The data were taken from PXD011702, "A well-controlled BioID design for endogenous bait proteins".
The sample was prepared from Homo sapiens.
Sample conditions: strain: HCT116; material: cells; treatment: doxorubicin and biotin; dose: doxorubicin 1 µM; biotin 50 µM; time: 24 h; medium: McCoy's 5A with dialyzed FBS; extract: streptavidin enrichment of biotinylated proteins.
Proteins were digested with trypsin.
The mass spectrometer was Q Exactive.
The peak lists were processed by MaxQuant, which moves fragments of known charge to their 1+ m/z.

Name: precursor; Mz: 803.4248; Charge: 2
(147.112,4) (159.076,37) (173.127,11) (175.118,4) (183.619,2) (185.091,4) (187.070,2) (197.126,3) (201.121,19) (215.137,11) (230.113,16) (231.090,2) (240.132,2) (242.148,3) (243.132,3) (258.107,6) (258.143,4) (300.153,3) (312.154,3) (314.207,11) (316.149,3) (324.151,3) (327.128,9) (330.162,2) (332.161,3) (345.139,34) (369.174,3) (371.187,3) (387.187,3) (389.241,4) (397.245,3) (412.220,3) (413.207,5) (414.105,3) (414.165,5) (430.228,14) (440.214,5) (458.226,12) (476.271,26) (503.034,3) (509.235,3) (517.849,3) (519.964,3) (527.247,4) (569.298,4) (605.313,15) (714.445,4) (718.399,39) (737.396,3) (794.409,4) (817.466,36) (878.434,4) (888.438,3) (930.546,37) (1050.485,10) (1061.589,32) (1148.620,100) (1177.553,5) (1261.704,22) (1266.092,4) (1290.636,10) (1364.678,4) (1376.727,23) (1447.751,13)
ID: SAADLSMLVLESLEK
Estimated confidence: 99%
Chemical formula: C69H120N16O25S
Calculated mass: 1604.8331 Da
Error: +1.2 ppm
Bonds covered: 12 of 14
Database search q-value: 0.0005
Measured neutral mass: 1604.835 Da
Peptide ends: one end was not made by the enzyme
Order taken from the database: S1-A2, L13-E14
Annotation:
- y(1)+, 147.112
- y(3)+, 389.241
- y(4)+, 476.271
- y(5)+, 605.313
- y(6)+, 718.399
- y(7)+, 817.466
- y(8)+, 930.546
- y(9)+, 1061.589
- y(10)+, 1148.620
- y(11)+, 1261.704
- y(12)+, 1376.727
- y(13)+, 1447.751
- b(2)+, 159.076
- b(3)+, 230.113
- b(4)+, 345.139
- b(5)+, 458.226
- b(9)+, 888.438
- y(2)-H2O+, 258.143
- b(4)-H2O+, 327.128
- b(5)-H2O+, 440.214
- b(6)-H2O+, 527.247
- a(5)+, 430.228
- precursor-H2O++, 794.409
- LS-CO internal, 173.127
- AD internal, 187.070
- LS internal, 201.121
- LE-CO internal, 215.137
- LE internal, 243.132
- AAD internal, 258.107
- ADL internal, 300.153
- LES-H2O internal, 312.154
- DLS internal, 316.149
- LES internal, 330.162
- LSM internal, 332.161
- ADLS internal, 387.187